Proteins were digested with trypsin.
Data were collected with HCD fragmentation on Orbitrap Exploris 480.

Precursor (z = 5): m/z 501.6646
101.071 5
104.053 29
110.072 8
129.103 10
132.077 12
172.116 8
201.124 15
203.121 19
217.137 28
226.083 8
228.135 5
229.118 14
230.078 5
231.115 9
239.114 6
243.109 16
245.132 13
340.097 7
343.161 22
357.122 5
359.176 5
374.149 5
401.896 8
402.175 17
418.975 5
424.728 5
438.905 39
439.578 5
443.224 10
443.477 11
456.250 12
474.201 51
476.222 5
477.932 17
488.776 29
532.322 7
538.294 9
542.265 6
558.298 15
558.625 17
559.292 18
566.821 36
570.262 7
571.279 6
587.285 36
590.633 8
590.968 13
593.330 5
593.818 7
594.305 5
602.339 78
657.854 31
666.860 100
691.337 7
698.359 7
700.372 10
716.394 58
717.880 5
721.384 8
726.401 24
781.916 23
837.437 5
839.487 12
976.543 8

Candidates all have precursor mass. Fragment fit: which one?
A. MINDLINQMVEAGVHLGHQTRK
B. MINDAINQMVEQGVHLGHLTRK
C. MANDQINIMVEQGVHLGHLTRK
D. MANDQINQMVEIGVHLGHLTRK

A = MINDLINQMVEAGVHLGHQTRK. b and y ions with a match: 17 for A, 3 for B, 0 for C and 0 for D.

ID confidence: very high
Peak annotations:
532.32: y(4)
726.40: y(6)
839.49: y(7)
976.54: y(8)
488.78: y(8)^2+
566.82: y(10)^2+
602.34: y(11)^2+
401.90: y(11)^3+
666.86: y(12)^2+
716.39: y(13)^2+
477.93: y(13)^3+
781.92: y(14)^2+
245.13: b(2)
359.18: b(3)
474.20: b(4)
587.29: b(5)
700.37: b(6)
129.10: y(1)-H2O
593.33: y(11)-H2O^2+
657.85: y(12)-H2O^2+
837.44: y(15)-NH3^2+
570.26: b(5)-NH3
217.14: a(2)
559.29: a(5)
201.12: internal DL-CO
203.12: internal MV-CO
228.14: internal IN
229.12: internal DL
230.08: internal ND
231.12: internal MV
243.11: internal NQ
343.16: internal IND
374.15: internal NQM
101.07: immonium Q
104.05: immonium M
110.07: immonium H